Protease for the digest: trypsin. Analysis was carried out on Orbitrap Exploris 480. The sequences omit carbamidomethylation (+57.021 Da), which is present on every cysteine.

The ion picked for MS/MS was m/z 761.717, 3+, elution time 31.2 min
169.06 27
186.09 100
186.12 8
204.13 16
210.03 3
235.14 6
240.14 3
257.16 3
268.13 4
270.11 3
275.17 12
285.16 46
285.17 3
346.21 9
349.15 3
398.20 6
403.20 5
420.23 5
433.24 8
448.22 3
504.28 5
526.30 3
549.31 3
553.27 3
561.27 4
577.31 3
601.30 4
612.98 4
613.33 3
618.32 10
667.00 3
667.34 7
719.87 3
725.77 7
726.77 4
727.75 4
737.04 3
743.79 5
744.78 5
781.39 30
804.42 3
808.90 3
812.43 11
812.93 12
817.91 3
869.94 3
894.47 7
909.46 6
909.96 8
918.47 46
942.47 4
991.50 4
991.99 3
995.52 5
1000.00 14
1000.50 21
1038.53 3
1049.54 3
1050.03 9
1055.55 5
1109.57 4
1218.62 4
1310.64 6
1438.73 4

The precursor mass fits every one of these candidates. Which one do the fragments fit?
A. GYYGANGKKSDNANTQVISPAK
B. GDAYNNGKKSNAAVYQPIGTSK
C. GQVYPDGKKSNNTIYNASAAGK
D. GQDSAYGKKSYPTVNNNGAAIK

The answer is C. Per candidate, the matched b and y ions number 0 for A, 0 for B, 21 for C and 2 for D.

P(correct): 0.99
Peaks accounted for: 169.06 = b2-NH3, 186.09 = b2, 186.12 = y2-H2O, 204.13 = y2, 257.16 = a3, 268.13 = b3-NH3, 270.11 = int PDG, 275.17 = y3, 285.16 = b3, 346.21 = y4, 349.15 = int YNA, 398.20 = int PDGK, 420.23 = a4, 433.24 = y5, 448.22 = b4, 504.28 = y6, 526.30 = int PDGKK, 601.30 = y7-NH3, 618.32 = y7, 667.00 = y19^3+, 719.87 = y14^2+, 781.39 = y8, 812.43 = y16^2+, 812.93 = y16^2+ isotope, 869.94 = y17^2+, 894.47 = y9, 909.46 = y18-H2O^2+, 909.96 = y18-NH3^2+, 918.47 = y18^2+, 991.50 = y19-NH3^2+, 995.52 = y10, 1000.00 = y19^2+, 1000.50 = y19^2+ isotope, 1049.54 = y20^2+, 1109.57 = y11, 1310.64 = y13, 1438.73 = y14